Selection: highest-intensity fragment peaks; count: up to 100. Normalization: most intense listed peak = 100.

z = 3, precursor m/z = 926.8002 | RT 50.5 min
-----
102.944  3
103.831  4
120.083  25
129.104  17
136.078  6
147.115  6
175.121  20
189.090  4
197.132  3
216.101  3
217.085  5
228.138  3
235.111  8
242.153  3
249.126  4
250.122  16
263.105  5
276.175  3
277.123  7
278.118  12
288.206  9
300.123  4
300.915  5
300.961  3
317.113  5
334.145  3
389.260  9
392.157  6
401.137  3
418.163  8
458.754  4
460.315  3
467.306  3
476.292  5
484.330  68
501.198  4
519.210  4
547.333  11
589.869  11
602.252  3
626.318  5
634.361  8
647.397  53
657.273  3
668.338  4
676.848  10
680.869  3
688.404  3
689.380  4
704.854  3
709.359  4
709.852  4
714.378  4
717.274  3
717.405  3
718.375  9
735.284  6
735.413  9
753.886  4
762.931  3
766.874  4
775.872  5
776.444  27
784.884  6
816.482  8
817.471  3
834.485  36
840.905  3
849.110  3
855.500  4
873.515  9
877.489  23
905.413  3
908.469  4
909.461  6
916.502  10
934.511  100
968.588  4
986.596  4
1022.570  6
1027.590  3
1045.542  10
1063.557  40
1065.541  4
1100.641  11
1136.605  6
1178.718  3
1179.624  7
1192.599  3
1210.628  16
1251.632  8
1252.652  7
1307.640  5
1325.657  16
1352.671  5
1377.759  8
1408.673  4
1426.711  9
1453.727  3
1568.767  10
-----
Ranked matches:
#1 KFLSASTVTSNDTTDFEGTEYPVIR [confident]
PTMs: none
Explained intensity: 72%
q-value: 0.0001
Measured neutral mass: 2777.379 Da
Residues the ladder does not order: K1-F2, T9-S10, P22-V23
Assigned peaks:
934.511	y8
484.330	y4
647.397	y5
1063.557	y9
834.485	b8
776.444	y6
120.083	Imm-F
877.489	y7
175.121	y1
1325.657	y11
1210.628	y10
547.333	b5
916.502	y8-H2O
676.848	b13++
1568.767	b15
1045.542	y9-H2O
735.413	b7
1426.711	y12
288.206	y2
389.260	b3
1251.632	b12
816.482	b8-H2O
634.361	b6
418.163	TSND internal
235.111	DF-CO internal
277.123	FE internal
784.884	b15++
1022.570	b10
136.078	Imm-Y
1136.605	b11
217.085	DT internal
626.318	b12++
263.105	DF internal
775.872	b15-H2O++
1307.640	y11-H2O
476.292	b4
317.113	SND internal
1352.671	b13
189.090	ST internal
458.754	y8-H2O++
249.126	FE-CO internal
668.338	b13-NH3++
704.854	y12-H2O++
276.175	b2
1453.727	b14
717.405	b7-H2O
467.306	y4-NH3
334.145	FEG internal
197.132	PV internal

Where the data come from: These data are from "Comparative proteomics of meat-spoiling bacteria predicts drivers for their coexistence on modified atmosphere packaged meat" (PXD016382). Sample details: material: bacterial cells; medium: meat simulation medium; time: exponential growth phase. The protease used was trypsin. Measured on Q Exactive HF-X (HCD).